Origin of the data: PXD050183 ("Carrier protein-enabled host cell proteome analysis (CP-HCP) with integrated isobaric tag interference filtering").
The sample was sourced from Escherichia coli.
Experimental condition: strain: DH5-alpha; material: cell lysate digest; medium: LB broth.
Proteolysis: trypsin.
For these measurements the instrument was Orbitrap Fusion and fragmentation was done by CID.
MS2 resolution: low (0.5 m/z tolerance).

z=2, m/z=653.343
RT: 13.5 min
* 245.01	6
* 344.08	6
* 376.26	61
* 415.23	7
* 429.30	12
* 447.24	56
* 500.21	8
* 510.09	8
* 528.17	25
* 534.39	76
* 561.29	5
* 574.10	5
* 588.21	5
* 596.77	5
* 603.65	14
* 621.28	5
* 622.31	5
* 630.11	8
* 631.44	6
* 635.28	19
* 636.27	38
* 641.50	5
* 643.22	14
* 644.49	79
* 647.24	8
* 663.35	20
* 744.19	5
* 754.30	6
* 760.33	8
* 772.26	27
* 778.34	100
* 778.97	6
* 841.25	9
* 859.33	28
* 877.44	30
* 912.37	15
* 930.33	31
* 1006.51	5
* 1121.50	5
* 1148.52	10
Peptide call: LADEVDESAK[+229.1629] [almost certain, 99%]
Chemical formula: C52[13C]4H93N12[15N]O22 | Calculated monoisotopic mass: 1304.6663 Da | Explained intensity: 80% | Bonds covered: 9 of 9 | Protein: Chaperone protein HtpG (htpG, P0A6Z5) | Residues: 493-502 | Organism: Escherichia coli | Observed mass: 1304.671 Da
Annotated peaks:
376.26,y1
429.30,y2-H2O
447.24,y2
500.21,a5
510.09,b5-H2O
528.17,b5
534.39,y3
561.29,y8++
596.77,y9++
643.22,b6
644.49,prec-H2O++
663.35,y4
754.30,b7-H2O
760.33,y5-H2O
772.26,b7
778.34,y5
841.25,b8-H2O
859.33,b8
877.44,y6
912.37,b9-H2O
930.33,b9
1006.51,y7
1121.50,y8